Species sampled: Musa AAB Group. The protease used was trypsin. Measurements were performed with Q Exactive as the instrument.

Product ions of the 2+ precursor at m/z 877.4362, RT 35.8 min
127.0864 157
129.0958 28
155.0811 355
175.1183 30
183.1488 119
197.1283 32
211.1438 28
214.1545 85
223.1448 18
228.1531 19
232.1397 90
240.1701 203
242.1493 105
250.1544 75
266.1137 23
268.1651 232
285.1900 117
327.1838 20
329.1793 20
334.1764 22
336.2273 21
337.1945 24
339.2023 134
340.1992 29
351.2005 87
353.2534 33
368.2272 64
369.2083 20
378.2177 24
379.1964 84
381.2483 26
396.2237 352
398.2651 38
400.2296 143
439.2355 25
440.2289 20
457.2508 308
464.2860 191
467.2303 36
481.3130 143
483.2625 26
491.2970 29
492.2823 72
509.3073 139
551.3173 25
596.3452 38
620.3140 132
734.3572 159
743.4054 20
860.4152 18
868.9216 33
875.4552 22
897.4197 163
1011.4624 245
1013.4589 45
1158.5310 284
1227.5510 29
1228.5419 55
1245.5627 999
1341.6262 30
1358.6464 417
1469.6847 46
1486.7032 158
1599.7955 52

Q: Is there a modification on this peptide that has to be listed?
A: No, nothing to report.

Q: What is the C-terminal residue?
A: Arginine, R.

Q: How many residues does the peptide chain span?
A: It contains 16 residues.

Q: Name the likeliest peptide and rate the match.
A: GPIQISFNYNYGPAGR
Est. probability: 0.99

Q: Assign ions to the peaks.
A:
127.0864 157 a(2)
129.0958 28 ?
155.0811 355 b(2)
175.1183 30 y(1)
183.1488 119 internal PI-CO
197.1283 32 ?
211.1438 28 internal PI
214.1545 85 internal IQ-CO
223.1448 18 ?
228.1531 19 ?
232.1397 90 y(2)
240.1701 203 a(3)
242.1493 105 internal IQ
250.1544 75 b(3)-H2O
266.1137 23 ?
268.1651 232 b(3)
285.1900 117 ?
327.1838 20 ?
329.1793 20 internal QIS
334.1764 22 ?
336.2273 21 ?
337.1945 24 ?
339.2023 134 internal PIQ
340.1992 29 ?
351.2005 87 ?
353.2534 33 ?
368.2272 64 a(4)
369.2083 20 ?
378.2177 24 ?
379.1964 84 b(4)-NH3
381.2483 26 ?
396.2237 352 b(4)
398.2651 38 ?
400.2296 143 y(4)
439.2355 25 ?
440.2289 20 y(5)-NH3
457.2508 308 y(5)
464.2860 191 ?
467.2303 36 ?
481.3130 143 a(5)
483.2625 26 ?
491.2970 29 b(5)-H2O
492.2823 72 b(5)-NH3
509.3073 139 b(5)
551.3173 25 ?
596.3452 38 b(6)
620.3140 132 y(6)
734.3572 159 y(7)
743.4054 20 b(7)
860.4152 18 ?
868.9216 33 precursor-NH3²⁺
875.4552 22 ?
897.4197 163 y(8)
1011.4624 245 y(9)
1013.4589 45 ?
1158.5310 284 y(10)
1227.5510 29 y(11)-H2O
1228.5419 55 y(11)-NH3
1245.5627 999 y(11)
1341.6262 30 y(12)-NH3
1358.6464 417 y(12)
1469.6847 46 y(13)-NH3
1486.7032 158 y(13)
1599.7955 52 y(14)

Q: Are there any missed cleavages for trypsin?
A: Missed sites: 0.

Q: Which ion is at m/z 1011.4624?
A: The ion observed at m/z 1011.4624 is y(9). It represents the last 9 residues (NYNYGPAGR), charge 1+.

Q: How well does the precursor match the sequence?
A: That is an error of -0.3 ppm, since the calculated m/z is 877.4365.

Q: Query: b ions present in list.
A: b2, b3, b4, b5, b6 and b7.